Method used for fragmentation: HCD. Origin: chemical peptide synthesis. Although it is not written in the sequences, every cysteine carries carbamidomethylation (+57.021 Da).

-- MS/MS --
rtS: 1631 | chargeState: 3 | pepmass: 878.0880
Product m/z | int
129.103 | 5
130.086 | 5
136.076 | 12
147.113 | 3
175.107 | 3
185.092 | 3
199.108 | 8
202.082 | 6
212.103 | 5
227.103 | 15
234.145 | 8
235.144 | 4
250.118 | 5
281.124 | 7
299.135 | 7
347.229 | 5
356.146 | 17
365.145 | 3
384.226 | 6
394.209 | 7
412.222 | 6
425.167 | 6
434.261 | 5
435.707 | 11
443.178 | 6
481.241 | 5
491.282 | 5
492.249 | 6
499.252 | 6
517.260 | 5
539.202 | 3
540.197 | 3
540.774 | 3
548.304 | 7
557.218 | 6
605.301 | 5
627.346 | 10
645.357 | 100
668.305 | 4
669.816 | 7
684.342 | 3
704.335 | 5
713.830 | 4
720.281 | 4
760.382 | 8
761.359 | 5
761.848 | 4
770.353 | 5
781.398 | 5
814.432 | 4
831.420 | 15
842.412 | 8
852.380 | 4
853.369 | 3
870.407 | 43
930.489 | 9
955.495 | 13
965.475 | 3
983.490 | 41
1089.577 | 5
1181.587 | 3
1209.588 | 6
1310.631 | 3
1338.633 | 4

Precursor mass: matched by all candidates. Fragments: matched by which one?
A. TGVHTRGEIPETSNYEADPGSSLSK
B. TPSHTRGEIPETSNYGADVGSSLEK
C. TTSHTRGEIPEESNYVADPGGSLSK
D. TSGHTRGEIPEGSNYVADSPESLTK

(C)
Matched b and y ions by option: 4 for A, 3 for B, 21 for C and 3 for D.

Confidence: 99%
Assigned peaks:
ion	m/z
y1-H2O+	129.103
y1-NH3+	130.086
imm. Y	136.076
y1+	147.113
a2+	175.107
b2-H2O+	185.092
int PE-CO	199.108
int SN	202.082
int PGG	212.103
int PE	227.103
y2+	234.145
int PGGS	299.135
y3+	347.229
int PEE	356.146
int SNY	365.145
int PGGSL	412.222
y4+	434.261
b8++	435.707
int PEES	443.178
y5+	491.282
b9++	492.249
int PGGSLS	499.252
b10++	540.774
y6+	548.304
int PEESN	557.218
b11++	605.301
y7-H2O+	627.346
y7+	645.357
b12++	669.816
b6+	684.342
b13-H2O++	704.335
int PEESNY	720.281
y8+	760.382
b14-NH3++	761.848
b14++	770.353
y9+	831.420
a8+	842.412
b8+	870.407
y10+	930.489
a9+	955.495
b9-H2O+	965.475
b9+	983.490
a11+	1181.587
b11+	1209.588
a12+	1310.631
b12+	1338.633